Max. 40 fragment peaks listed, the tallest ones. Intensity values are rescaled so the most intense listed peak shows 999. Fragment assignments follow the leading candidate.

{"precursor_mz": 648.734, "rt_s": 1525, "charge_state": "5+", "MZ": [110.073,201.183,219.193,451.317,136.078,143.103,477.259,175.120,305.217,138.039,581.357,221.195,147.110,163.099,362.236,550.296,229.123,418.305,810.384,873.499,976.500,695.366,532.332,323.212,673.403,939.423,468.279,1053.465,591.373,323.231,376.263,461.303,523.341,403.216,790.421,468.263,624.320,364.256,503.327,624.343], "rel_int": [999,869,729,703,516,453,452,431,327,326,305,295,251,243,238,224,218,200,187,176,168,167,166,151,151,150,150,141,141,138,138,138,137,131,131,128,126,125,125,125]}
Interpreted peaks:
- 451.317: y1
- 362.236: b1
- 477.259: b2
- 624.320: b3
- 695.366: b4
- 810.384: b5
- 939.423: b6
- 1053.465: b7
Potential peptides:
1) [+304.2054]-GDFADENNATTESDIEETLK[+304.2054]K[+304.2054] (fairly confident)
Modified residues: an iTRAQ 8-plex tag on the N-terminus, an iTRAQ 8-plex tag on K20 and an iTRAQ 8-plex tag on K21
Theoretical neutral mass: 3238.6609 Da
Share of listed intensity explained: 20%
Backbone bonds with an ion: 8 of 20
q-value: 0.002
Residues whose order the peaks leave open: N8-K20

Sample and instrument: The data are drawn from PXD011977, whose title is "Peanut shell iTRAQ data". Taxonomy: Arachis hypogaea. Proteins were subjected to digestion with trypsin. Source instrument: TripleTOF 5600.